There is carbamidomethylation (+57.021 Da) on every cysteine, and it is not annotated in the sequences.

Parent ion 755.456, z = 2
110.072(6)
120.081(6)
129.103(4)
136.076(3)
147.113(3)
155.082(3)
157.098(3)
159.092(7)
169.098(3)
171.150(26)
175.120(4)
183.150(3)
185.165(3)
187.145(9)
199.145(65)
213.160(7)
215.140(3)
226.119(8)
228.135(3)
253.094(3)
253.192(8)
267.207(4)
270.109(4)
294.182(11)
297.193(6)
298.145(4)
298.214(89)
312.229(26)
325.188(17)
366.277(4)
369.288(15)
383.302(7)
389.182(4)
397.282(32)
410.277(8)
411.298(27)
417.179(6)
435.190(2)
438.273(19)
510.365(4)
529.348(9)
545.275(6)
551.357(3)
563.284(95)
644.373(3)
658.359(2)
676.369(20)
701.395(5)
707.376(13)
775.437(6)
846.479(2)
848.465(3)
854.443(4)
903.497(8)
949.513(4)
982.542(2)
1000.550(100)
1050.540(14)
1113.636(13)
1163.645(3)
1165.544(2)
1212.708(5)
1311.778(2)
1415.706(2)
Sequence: VVVVLPGAVLPGDFK
P(correct): 99%
Modified residues: none
Molecular formula: C73H120N16O18
Theoretical neutral mass: 1508.8967 Da
Intensity explained: 80%
Backbone bonds with an ion: 11 of 14
From protein: Phenylalanine--tRNA ligase beta subunit (pheT, A0ABY3ZAC5)
Location: 98-112
Order not fixed by the main ion series: P11-D13
Ions assigned:
y1	147.113
y2	294.182
y5	563.284
y6	676.369
y7	775.437
y8	846.479
y9	903.497
y10	1000.550
y11	1113.636
y12	1212.708
y13	1311.778
b2	199.145
b3	298.214
b4	397.282
b5	510.365
y1-18	129.103
y5-18	545.275
y6-18	658.359
y10-18	982.542
a2	171.150
a4	369.288
int PG	155.082
int VL-28	185.165
int VL	213.160
int PGA	226.119
int GAV	228.135
int PGD	270.109
int VVL	312.229
int PGAV	325.188
int VVVL	411.298
int PGDF	417.179
int PGAVL	438.273
immonium F	120.081

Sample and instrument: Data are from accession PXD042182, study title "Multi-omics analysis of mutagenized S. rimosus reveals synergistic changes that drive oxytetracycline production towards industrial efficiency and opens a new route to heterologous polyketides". Organism: Streptomyces rimosus subsp. rimosus. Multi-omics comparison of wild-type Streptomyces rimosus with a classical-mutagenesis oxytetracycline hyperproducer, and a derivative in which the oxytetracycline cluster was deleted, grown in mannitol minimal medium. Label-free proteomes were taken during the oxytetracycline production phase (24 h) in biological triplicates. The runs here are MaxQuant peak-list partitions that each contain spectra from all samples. Recorded for this sample: material: cells. The proteins underwent trypsin digestion. The instrument used was Q Exactive HF. The software merged each recognised isotope cluster into one peak at charge 1.